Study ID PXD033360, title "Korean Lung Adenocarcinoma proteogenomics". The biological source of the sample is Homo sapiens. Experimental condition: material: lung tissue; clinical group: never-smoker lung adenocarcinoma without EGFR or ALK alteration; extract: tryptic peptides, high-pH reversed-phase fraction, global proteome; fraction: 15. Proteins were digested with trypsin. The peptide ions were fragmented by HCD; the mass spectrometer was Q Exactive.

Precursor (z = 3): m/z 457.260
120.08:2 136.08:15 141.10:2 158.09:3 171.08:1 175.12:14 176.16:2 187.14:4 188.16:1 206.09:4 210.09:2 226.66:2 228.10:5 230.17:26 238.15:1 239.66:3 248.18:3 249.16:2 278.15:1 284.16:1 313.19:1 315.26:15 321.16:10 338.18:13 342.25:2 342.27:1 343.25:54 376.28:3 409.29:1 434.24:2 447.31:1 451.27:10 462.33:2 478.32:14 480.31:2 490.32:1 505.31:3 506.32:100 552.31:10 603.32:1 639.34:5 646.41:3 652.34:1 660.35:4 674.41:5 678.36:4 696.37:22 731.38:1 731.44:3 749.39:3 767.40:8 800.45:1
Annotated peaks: 175.12 y1, 338.18 y2, 451.27 y3, 552.31 y4, 639.34 y5, 696.37 y6, 767.40 y7, 343.25 b1, 506.32 b2, 674.41 b4, 731.44 b5, 158.09 y1-17, 321.16 y2-17, 434.24 y3-17, 678.36 y6-18, 749.39 y7-18, 800.45 b6-18, 315.26 a1, 478.32 a2, 646.41 a4, 136.08 imm Y, 230.17 intact tag
Sequences that fit:
- (+229.16)-LYPAGSTIYR (confidence 99%)
Molecular formula: C61[13C]4H101N14[15N]O17
Protein: Mucin-5AC (MUC5AC, P98088)
Protein positions: 4790-4799
Observed mass: 1368.758 Da